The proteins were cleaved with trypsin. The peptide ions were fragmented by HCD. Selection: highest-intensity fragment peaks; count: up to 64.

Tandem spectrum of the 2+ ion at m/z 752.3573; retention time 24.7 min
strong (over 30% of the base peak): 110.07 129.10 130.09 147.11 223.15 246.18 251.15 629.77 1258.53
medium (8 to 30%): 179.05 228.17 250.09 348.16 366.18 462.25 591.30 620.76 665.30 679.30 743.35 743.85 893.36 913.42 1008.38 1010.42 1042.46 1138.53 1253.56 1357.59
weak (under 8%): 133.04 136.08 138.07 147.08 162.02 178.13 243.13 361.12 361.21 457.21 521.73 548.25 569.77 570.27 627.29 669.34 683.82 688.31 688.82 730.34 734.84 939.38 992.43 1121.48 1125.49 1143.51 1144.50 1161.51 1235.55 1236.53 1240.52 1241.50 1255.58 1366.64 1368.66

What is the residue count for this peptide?
Its length is 12 residues.

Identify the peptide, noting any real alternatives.
HLDFREDETDVK 99%

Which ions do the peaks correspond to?
246.18 y2, 629.77 b10 2+, 1258.53 b10, 147.11 y1, 110.07 immonium H, 251.15 b2, 129.10 y1-H2O, 223.15 a2, 130.09 y1-NH3, 679.30 b11 2+, 366.18 b3, 1253.56 y10, 743.85 p-H2O 2+ isotope, 1138.53 y9, 913.42 b7, 743.35 p-H2O 2+, 1357.59 b11, 591.30 y5, 348.16 b3-H2O, 462.25 y4, 228.17 y2-H2O, 1042.46 b8, 620.76 b10-H2O 2+, 361.21 y3, 1366.64 y11, 457.21 b7 2+, 683.82 y11 2+, 570.27 y9 2+ isotope, 1241.50 b10-NH3, 569.77 y9 2+, 521.73 b8 2+, 688.31 y6-H2O, 1125.49 b9-H2O, 669.34 b5, 627.29 y10 2+, 1235.55 y10-H2O, 1236.53 y10-NH3, 548.25 internal DFRE, 1143.51 b9, 1240.52 b10-H2O

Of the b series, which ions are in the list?
b2, b3, b5, b7, b8, b9, b10 and b11.

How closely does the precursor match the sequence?
The m/z calculates to 752.3573, so the error is -0.1 ppm.

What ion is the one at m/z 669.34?
m/z 669.34 represents b5, namely the first 5 residues (HLDFR), charge 1+.